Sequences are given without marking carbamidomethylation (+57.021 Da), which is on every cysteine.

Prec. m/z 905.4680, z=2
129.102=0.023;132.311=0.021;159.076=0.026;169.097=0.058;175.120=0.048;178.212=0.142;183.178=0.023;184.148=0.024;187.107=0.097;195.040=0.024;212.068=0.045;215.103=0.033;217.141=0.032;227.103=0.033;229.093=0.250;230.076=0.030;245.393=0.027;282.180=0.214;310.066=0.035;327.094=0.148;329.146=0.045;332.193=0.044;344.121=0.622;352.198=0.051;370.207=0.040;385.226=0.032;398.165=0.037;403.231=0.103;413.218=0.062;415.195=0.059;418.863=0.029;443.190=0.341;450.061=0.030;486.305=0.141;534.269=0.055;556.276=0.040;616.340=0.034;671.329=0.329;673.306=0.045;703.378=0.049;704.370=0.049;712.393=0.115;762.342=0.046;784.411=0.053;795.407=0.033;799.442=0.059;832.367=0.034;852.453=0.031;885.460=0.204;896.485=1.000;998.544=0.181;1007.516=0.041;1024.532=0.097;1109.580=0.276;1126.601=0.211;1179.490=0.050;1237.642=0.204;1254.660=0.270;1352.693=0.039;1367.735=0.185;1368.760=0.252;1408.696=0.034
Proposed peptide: NNDVLQQLTIHMANAK
Match confidence: high
Mods: none
Elemental formula: C76H128N24O25S
Calculated mass: 1808.9203 Da
Mass error: +0.6 ppm
Share of listed intensity explained: 56%
Bond coverage: 12 of 15
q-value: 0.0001
Residues the ladder does not order: N14-K16
Identified fragments:
129.102=0.023 y1-H2O;132.311=0.021 ?;159.076=0.026 ?;169.097=0.058 ?;175.120=0.048 ?;178.212=0.142 ?;183.178=0.023 ?;184.148=0.024 ?;187.107=0.097 internal-DV-CO;195.040=0.024 ?;212.068=0.045 b2-NH3;215.103=0.033 internal-DV;217.141=0.032 ?;227.103=0.033 ?;229.093=0.250 b2;230.076=0.030 internal-ND;245.393=0.027 ?;282.180=0.214 ?;310.066=0.035 ?;327.094=0.148 b3-NH3;329.146=0.045 internal-NDV;332.193=0.044 y3;344.121=0.622 b3;352.198=0.051 internal-TIH;370.207=0.040 internal-LQQ;385.226=0.032 ?;398.165=0.037 ?;403.231=0.103 y4;413.218=0.062 ?;415.195=0.059 a4;418.863=0.029 ?;443.190=0.341 b4;450.061=0.030 ?;486.305=0.141 ?;534.269=0.055 y5;556.276=0.040 b5;616.340=0.034 ?;671.329=0.329 y6;673.306=0.045 ?;703.378=0.049 ?;704.370=0.049 ?;712.393=0.115 ?;762.342=0.046 ?;784.411=0.053 y7;795.407=0.033 ?;799.442=0.059 ?;832.367=0.034 ?;852.453=0.031 ?;885.460=0.204 y8;896.485=1.000 ?;998.544=0.181 y9;1007.516=0.041 ?;1024.532=0.097 ?;1109.580=0.276 y10-NH3;1126.601=0.211 y10;1179.490=0.050 ?;1237.642=0.204 y11-NH3;1254.660=0.270 y11;1352.693=0.039 ?;1367.735=0.185 y12;1368.760=0.252 ?;1408.696=0.034 ?

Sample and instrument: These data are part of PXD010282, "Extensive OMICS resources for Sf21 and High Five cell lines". The study covers Spodoptera frugiperda and Trichoplusia ni. The sample: strain: High Five; material: cells; extract: tryptic peptides, high pH reversed-phase prefractionated; method: MaxQuant Andromeda peak list, HCD FTMS. The protease here was trypsin. The peak lists were processed by MaxQuant, which moves fragments of known charge to their 1+ m/z.